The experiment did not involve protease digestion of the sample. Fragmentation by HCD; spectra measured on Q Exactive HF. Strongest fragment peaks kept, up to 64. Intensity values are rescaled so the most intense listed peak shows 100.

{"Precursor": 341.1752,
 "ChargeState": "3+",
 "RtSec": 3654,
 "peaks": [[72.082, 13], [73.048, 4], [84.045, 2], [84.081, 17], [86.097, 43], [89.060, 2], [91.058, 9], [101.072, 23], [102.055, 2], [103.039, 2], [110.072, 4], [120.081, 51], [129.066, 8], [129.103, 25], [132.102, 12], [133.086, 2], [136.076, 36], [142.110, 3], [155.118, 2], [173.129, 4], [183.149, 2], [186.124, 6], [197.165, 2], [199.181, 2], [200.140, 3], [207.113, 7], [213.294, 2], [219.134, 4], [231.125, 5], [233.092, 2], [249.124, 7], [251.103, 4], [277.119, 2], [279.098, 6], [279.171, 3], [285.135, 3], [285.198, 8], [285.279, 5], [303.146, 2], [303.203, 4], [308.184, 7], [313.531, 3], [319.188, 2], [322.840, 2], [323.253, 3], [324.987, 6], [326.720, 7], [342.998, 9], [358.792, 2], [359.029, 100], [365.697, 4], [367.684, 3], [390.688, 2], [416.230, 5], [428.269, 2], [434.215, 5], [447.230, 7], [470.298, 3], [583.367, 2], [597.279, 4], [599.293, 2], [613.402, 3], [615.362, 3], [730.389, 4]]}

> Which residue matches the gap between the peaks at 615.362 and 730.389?
They sit 115.027 apart, and that matches aspartate (D) (residue mass 115.027).

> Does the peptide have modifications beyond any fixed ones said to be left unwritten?
No, nothing to report.

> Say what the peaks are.
132.102 (y1) | 279.171 (y2) | 416.230 (y3) | 615.362 (y5) | 308.184 (y5^2) | 730.389 (y6) | 365.697 (y6^2) | 447.230 (y7^2) | 129.066 (b2) | 101.072 (a2) | 84.081 (immonium K-NH3) | 86.097 (immonium L/I) | 110.072 (immonium H) | 120.081 (immonium F) | 136.076 (immonium Y)

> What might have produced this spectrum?
GAYDAKHFL 99%

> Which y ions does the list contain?
y1, y2, y3, y5, y6 and y7.

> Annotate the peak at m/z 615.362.
Ion: y5. m/z: 615.362. Corresponds to the last 5 residues (AKHFL), charge 1+.

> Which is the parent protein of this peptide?
COP9 signalosome complex subunit 3 (COPS3, Q9UNS2), residues 174 to 182.